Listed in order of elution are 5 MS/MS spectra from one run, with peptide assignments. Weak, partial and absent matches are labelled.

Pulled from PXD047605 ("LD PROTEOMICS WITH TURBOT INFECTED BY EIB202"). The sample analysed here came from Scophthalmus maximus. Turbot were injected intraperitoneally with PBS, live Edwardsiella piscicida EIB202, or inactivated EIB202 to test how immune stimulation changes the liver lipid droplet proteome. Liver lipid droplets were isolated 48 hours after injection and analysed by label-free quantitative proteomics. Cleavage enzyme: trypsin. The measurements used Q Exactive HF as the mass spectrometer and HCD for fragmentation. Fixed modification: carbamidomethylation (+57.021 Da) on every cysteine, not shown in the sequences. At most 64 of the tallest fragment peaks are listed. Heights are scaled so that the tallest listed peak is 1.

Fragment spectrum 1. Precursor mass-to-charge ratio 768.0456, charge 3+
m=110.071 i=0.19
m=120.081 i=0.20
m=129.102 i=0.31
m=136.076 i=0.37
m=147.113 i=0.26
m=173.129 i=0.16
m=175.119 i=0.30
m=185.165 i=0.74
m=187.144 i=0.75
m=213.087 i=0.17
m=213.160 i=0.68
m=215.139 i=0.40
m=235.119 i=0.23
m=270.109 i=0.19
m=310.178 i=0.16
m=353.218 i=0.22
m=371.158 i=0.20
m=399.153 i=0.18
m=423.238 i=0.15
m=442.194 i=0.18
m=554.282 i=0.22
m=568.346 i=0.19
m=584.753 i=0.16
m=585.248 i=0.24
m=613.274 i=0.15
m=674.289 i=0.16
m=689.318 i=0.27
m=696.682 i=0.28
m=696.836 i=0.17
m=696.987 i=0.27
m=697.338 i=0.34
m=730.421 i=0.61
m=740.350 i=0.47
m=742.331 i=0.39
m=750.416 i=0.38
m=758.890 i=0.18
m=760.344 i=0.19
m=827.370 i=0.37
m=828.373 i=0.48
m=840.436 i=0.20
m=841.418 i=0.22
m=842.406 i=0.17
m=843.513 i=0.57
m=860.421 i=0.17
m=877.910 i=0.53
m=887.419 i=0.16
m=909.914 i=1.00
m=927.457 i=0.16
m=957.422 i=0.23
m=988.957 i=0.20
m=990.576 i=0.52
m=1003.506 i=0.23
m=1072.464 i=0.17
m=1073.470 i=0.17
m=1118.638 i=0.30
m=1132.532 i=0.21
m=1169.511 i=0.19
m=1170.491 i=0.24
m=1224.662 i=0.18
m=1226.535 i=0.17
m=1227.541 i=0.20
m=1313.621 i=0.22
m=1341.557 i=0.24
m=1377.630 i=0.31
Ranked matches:
  TLPHFVSQPYEYDSVLHNR [0.70]
Peak annotations:
m=110.071 i=0.19 immonium H
m=120.081 i=0.20 immonium F
m=129.102 i=0.31 n/a
m=136.076 i=0.37 immonium Y
m=147.113 i=0.26 n/a
m=173.129 i=0.16 n/a
m=175.119 i=0.30 y1
m=185.165 i=0.74 n/a
m=187.144 i=0.75 a2
m=213.087 i=0.17 n/a
m=213.160 i=0.68 n/a
m=215.139 i=0.40 b2
m=235.119 i=0.23 n/a
m=270.109 i=0.19 n/a
m=310.178 i=0.16 n/a
m=353.218 i=0.22 n/a
m=371.158 i=0.20 n/a
m=399.153 i=0.18 n/a
m=423.238 i=0.15 n/a
m=442.194 i=0.18 n/a
m=554.282 i=0.22 n/a
m=568.346 i=0.19 n/a
m=584.753 i=0.16 n/a
m=585.248 i=0.24 n/a
m=613.274 i=0.15 n/a
m=674.289 i=0.16 n/a
m=689.318 i=0.27 n/a
m=696.682 i=0.28 n/a
m=696.836 i=0.17 y11++
m=696.987 i=0.27 n/a
m=697.338 i=0.34 n/a
m=730.421 i=0.61 n/a
m=740.350 i=0.47 n/a
m=742.331 i=0.39 n/a
m=750.416 i=0.38 n/a
m=758.890 i=0.18 n/a
m=760.344 i=0.19 n/a
m=827.370 i=0.37 n/a
m=828.373 i=0.48 n/a
m=840.436 i=0.20 y7
m=841.418 i=0.22 n/a
m=842.406 i=0.17 n/a
m=843.513 i=0.57 n/a
m=860.421 i=0.17 n/a
m=877.910 i=0.53 n/a
m=887.419 i=0.16 n/a
m=909.914 i=1.00 n/a
m=927.457 i=0.16 y15++
m=957.422 i=0.23 n/a
m=988.957 i=0.20 n/a
m=990.576 i=0.52 n/a
m=1003.506 i=0.23 y8
m=1072.464 i=0.17 n/a
m=1073.470 i=0.17 n/a
m=1118.638 i=0.30 n/a
m=1132.532 i=0.21 y9
m=1169.511 i=0.19 n/a
m=1170.491 i=0.24 n/a
m=1224.662 i=0.18 n/a
m=1226.535 i=0.17 n/a
m=1227.541 i=0.20 n/a
m=1313.621 i=0.22 n/a
m=1341.557 i=0.24 n/a
m=1377.630 i=0.31 n/a

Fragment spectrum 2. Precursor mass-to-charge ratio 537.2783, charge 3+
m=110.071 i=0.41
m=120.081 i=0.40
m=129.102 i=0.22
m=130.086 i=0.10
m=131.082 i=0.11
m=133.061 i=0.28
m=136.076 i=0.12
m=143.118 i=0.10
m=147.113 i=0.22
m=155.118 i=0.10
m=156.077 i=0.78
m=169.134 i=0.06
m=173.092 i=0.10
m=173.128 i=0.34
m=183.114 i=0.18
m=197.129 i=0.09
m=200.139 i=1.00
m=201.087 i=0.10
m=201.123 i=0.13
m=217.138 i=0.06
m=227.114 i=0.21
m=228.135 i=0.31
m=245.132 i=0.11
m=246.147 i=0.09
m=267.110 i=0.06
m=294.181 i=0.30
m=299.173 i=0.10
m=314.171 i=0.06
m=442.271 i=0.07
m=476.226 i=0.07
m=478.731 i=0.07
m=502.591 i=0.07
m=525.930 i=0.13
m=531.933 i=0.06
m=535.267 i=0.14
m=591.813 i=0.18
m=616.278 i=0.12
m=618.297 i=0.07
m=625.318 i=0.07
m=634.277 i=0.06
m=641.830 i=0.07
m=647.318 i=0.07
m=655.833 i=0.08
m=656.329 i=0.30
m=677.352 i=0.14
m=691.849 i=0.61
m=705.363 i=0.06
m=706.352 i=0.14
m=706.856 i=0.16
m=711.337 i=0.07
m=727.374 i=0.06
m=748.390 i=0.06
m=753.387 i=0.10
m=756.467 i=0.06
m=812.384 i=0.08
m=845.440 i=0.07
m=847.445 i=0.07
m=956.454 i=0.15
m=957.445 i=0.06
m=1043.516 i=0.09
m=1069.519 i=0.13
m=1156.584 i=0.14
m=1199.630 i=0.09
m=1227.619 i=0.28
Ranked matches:
  NLAEILSDREEIAH [0.99]
Peak annotations:
m=110.071 i=0.41 immonium H
m=120.081 i=0.40 n/a
m=129.102 i=0.22 n/a
m=130.086 i=0.10 n/a
m=131.082 i=0.11 n/a
m=133.061 i=0.28 n/a
m=136.076 i=0.12 n/a
m=143.118 i=0.10 n/a
m=147.113 i=0.22 n/a
m=155.118 i=0.10 n/a
m=156.077 i=0.78 y1
m=169.134 i=0.06 n/a
m=173.092 i=0.10 int(AE-CO)
m=173.128 i=0.34 int(LS-CO)
m=183.114 i=0.18 int(LS-H2O)
m=197.129 i=0.09 n/a
m=200.139 i=1.00 a2
m=201.087 i=0.10 int(AE)
m=201.123 i=0.13 int(LS)
m=217.138 i=0.06 n/a
m=227.114 i=0.21 y2
m=228.135 i=0.31 b2
m=245.132 i=0.11 n/a
m=246.147 i=0.09 n/a
m=267.110 i=0.06 n/a
m=294.181 i=0.30 n/a
m=299.173 i=0.10 b3
m=314.171 i=0.06 int(LAE)
m=442.271 i=0.07 n/a
m=476.226 i=0.07 n/a
m=478.731 i=0.07 y8++
m=502.591 i=0.07 n/a
m=525.930 i=0.13 n/a
m=531.933 i=0.06 n/a
m=535.267 i=0.14 y9++
m=591.813 i=0.18 y10++
m=616.278 i=0.12 n/a
m=618.297 i=0.07 n/a
m=625.318 i=0.07 n/a
m=634.277 i=0.06 n/a
m=641.830 i=0.07 n/a
m=647.318 i=0.07 y11-H2O++
m=655.833 i=0.08 n/a
m=656.329 i=0.30 y11++
m=677.352 i=0.14 n/a
m=691.849 i=0.61 y12++
m=705.363 i=0.06 n/a
m=706.352 i=0.14 n/a
m=706.856 i=0.16 n/a
m=711.337 i=0.07 n/a
m=727.374 i=0.06 n/a
m=748.390 i=0.06 y13++
m=753.387 i=0.10 n/a
m=756.467 i=0.06 n/a
m=812.384 i=0.08 n/a
m=845.440 i=0.07 n/a
m=847.445 i=0.07 n/a
m=956.454 i=0.15 y8
m=957.445 i=0.06 n/a
m=1043.516 i=0.09 n/a
m=1069.519 i=0.13 y9
m=1156.584 i=0.14 n/a
m=1199.630 i=0.09 n/a
m=1227.619 i=0.28 n/a

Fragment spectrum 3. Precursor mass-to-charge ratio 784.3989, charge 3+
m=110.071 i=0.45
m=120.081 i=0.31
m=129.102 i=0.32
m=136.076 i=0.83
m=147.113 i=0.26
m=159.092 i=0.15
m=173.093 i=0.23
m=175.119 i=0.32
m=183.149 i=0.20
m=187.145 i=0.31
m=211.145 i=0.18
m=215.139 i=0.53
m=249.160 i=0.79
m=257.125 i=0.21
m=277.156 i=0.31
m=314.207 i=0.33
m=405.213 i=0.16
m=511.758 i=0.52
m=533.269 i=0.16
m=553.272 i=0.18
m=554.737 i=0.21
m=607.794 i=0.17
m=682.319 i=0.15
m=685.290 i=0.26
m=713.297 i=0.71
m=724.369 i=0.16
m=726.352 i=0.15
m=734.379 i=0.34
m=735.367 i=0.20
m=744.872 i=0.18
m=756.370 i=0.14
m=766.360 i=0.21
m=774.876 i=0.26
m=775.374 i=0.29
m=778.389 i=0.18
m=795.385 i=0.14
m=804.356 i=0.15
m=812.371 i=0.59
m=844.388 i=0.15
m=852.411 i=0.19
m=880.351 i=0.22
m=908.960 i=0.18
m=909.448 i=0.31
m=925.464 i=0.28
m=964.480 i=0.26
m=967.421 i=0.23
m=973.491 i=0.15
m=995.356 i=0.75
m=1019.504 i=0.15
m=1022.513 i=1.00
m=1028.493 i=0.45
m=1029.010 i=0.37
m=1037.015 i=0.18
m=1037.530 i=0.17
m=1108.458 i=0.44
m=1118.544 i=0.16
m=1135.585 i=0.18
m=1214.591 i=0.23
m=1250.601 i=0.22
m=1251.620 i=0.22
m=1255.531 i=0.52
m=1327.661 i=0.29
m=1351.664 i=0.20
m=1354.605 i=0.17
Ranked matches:
  LYQQISQHTDLPLVCSQYR isolated at M+2 [0.99]
Peak annotations:
m=110.071 i=0.45 immonium H
m=120.081 i=0.31 n/a
m=129.102 i=0.32 n/a
m=136.076 i=0.83 immonium Y
m=147.113 i=0.26 n/a
m=159.092 i=0.15 n/a
m=173.093 i=0.23 n/a
m=175.119 i=0.32 y1
m=183.149 i=0.20 int(LP-CO)
m=187.145 i=0.31 n/a
m=211.145 i=0.18 int(LP)
m=215.139 i=0.53 n/a
m=249.160 i=0.79 a2
m=257.125 i=0.21 int(QQ)
m=277.156 i=0.31 b2
m=314.207 i=0.33 n/a
m=405.213 i=0.16 b3
m=511.758 i=0.52 y8++
m=533.269 i=0.16 b4
m=553.272 i=0.18 y4
m=554.737 i=0.21 n/a
m=607.794 i=0.17 b10++
m=682.319 i=0.15 n/a
m=685.290 i=0.26 n/a
m=713.297 i=0.71 y5
m=724.369 i=0.16 n/a
m=726.352 i=0.15 n/a
m=734.379 i=0.34 n/a
m=735.367 i=0.20 n/a
m=744.872 i=0.18 y12++
m=756.370 i=0.14 n/a
m=766.360 i=0.21 n/a
m=774.876 i=0.26 n/a
m=775.374 i=0.29 n/a
m=778.389 i=0.18 n/a
m=795.385 i=0.14 n/a
m=804.356 i=0.15 n/a
m=812.371 i=0.59 y6
m=844.388 i=0.15 n/a
m=852.411 i=0.19 y14++
m=880.351 i=0.22 n/a
m=908.960 i=0.18 y15++
m=909.448 i=0.31 n/a
m=925.464 i=0.28 y7
m=964.480 i=0.26 y16-NH3++
m=967.421 i=0.23 n/a
m=973.491 i=0.15 n/a
m=995.356 i=0.75 n/a
m=1019.504 i=0.15 n/a
m=1022.513 i=1.00 y8
m=1028.493 i=0.45 y17-NH3++
m=1029.010 i=0.37 n/a
m=1037.015 i=0.18 y17++
m=1037.530 i=0.17 n/a
m=1108.458 i=0.44 n/a
m=1118.544 i=0.16 y18++
m=1135.585 i=0.18 y9
m=1214.591 i=0.23 b10
m=1250.601 i=0.22 n/a
m=1251.620 i=0.22 n/a
m=1255.531 i=0.52 n/a
m=1327.661 i=0.29 b11
m=1351.664 i=0.20 y11
m=1354.605 i=0.17 n/a

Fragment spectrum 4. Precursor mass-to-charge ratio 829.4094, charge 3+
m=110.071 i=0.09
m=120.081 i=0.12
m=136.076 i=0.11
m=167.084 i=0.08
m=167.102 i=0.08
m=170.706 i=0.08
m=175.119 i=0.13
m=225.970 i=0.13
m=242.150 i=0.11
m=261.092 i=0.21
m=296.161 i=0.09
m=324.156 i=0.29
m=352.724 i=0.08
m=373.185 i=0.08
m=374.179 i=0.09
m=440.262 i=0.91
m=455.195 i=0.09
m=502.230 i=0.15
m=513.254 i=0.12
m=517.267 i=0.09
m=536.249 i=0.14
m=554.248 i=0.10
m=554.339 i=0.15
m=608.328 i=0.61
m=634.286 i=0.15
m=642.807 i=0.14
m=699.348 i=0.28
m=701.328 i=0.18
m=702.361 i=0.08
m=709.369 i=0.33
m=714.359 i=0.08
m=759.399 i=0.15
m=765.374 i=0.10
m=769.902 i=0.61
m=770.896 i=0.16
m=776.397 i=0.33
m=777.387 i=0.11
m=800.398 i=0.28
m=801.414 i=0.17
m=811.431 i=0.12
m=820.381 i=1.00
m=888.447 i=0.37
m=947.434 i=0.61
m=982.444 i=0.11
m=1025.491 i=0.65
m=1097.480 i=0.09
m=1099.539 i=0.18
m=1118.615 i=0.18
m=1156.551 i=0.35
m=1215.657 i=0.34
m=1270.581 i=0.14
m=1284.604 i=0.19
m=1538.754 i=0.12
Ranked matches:
  SEHTVFVM(+15.99)PPEPPVNVGPDPAPR isolated at M+1 [0.90]
Peak annotations:
m=110.071 i=0.09 immonium H
m=120.081 i=0.12 immonium F
m=136.076 i=0.11 n/a
m=167.084 i=0.08 n/a
m=167.102 i=0.08 n/a
m=170.706 i=0.08 n/a
m=175.119 i=0.13 y1
m=225.970 i=0.13 n/a
m=242.150 i=0.11 n/a
m=261.092 i=0.21 n/a
m=296.161 i=0.09 n/a
m=324.156 i=0.29 int(PPE)
m=352.724 i=0.08 n/a
m=373.185 i=0.08 n/a
m=374.179 i=0.09 n/a
m=440.262 i=0.91 y4
m=455.195 i=0.09 b4
m=502.230 i=0.15 n/a
m=513.254 i=0.12 n/a
m=517.267 i=0.09 n/a
m=536.249 i=0.14 b5-H2O
m=554.248 i=0.10 b5
m=554.339 i=0.15 n/a
m=608.328 i=0.61 y12++
m=634.286 i=0.15 n/a
m=642.807 i=0.14 n/a
m=699.348 i=0.28 n/a
m=701.328 i=0.18 b6
m=702.361 i=0.08 n/a
m=709.369 i=0.33 y7
m=714.359 i=0.08 n/a
m=759.399 i=0.15 n/a
m=765.374 i=0.10 n/a
m=769.902 i=0.61 y15++
m=770.896 i=0.16 n/a
m=776.397 i=0.33 n/a
m=777.387 i=0.11 n/a
m=800.398 i=0.28 b7
m=801.414 i=0.17 n/a
m=811.431 i=0.12 n/a
m=820.381 i=1.00 n/a
m=888.447 i=0.37 n/a
m=947.434 i=0.61 b8
m=982.444 i=0.11 n/a
m=1025.491 i=0.65 n/a
m=1097.480 i=0.09 n/a
m=1099.539 i=0.18 n/a
m=1118.615 i=0.18 y11
m=1156.551 i=0.35 n/a
m=1215.657 i=0.34 y12
m=1270.581 i=0.14 b11
m=1284.604 i=0.19 n/a
m=1538.754 i=0.12 n/a

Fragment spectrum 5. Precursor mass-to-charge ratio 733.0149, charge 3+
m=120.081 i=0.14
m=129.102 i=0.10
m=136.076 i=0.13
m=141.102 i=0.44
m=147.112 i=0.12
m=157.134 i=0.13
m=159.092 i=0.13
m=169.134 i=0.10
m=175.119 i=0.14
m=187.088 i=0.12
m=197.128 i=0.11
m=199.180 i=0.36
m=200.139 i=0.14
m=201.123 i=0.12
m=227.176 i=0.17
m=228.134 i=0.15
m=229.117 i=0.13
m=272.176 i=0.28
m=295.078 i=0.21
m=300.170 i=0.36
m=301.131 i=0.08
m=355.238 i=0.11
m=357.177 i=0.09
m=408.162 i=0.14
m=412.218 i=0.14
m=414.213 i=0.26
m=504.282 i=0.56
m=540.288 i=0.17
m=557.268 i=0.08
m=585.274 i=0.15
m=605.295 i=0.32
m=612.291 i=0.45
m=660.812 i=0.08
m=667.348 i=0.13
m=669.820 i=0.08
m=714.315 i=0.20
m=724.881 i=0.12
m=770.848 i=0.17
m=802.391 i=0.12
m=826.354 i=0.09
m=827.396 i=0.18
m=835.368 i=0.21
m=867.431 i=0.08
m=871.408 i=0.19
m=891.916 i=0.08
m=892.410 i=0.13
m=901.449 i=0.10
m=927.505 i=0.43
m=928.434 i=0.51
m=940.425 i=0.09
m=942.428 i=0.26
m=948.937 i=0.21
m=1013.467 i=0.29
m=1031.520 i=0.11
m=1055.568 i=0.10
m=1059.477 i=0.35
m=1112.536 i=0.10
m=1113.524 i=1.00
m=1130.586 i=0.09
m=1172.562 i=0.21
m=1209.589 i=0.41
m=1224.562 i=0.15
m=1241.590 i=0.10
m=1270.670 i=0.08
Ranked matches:
  LWNLESDEPVADIEGHSER isolated at M+1 [0.99]
Peak annotations:
m=120.081 i=0.14 n/a
m=129.102 i=0.10 n/a
m=136.076 i=0.13 n/a
m=141.102 i=0.44 n/a
m=147.112 i=0.12 n/a
m=157.134 i=0.13 n/a
m=159.092 i=0.13 immonium W
m=169.134 i=0.10 n/a
m=175.119 i=0.14 y1
m=187.088 i=0.12 n/a
m=197.128 i=0.11 n/a
m=199.180 i=0.36 n/a
m=200.139 i=0.14 n/a
m=201.123 i=0.12 n/a
m=227.176 i=0.17 n/a
m=228.134 i=0.15 n/a
m=229.117 i=0.13 n/a
m=272.176 i=0.28 a2
m=295.078 i=0.21 n/a
m=300.170 i=0.36 b2
m=301.131 i=0.08 n/a
m=355.238 i=0.11 n/a
m=357.177 i=0.09 int(NLE)
m=408.162 i=0.14 n/a
m=412.218 i=0.14 n/a
m=414.213 i=0.26 b3
m=504.282 i=0.56 n/a
m=540.288 i=0.17 n/a
m=557.268 i=0.08 n/a
m=585.274 i=0.15 y5
m=605.295 i=0.32 y11++
m=612.291 i=0.45 n/a
m=660.812 i=0.08 y12-H2O++
m=667.348 i=0.13 n/a
m=669.820 i=0.08 y12++
m=714.315 i=0.20 y6
m=724.881 i=0.12 n/a
m=770.848 i=0.17 y14++
m=802.391 i=0.12 n/a
m=826.354 i=0.09 y15-H2O++
m=827.396 i=0.18 y7
m=835.368 i=0.21 y15++
m=867.431 i=0.08 n/a
m=871.408 i=0.19 n/a
m=891.916 i=0.08 y16++
m=892.410 i=0.13 y16++ 13C
m=901.449 i=0.10 n/a
m=927.505 i=0.43 n/a
m=928.434 i=0.51 n/a
m=940.425 i=0.09 y17-NH3++
m=942.428 i=0.26 y8
m=948.937 i=0.21 y17++
m=1013.467 i=0.29 y9
m=1031.520 i=0.11 n/a
m=1055.568 i=0.10 n/a
m=1059.477 i=0.35 n/a
m=1112.536 i=0.10 y10
m=1113.524 i=1.00 n/a
m=1130.586 i=0.09 n/a
m=1172.562 i=0.21 n/a
m=1209.589 i=0.41 y11
m=1224.562 i=0.15 n/a
m=1241.590 i=0.10 n/a
m=1270.670 i=0.08 n/a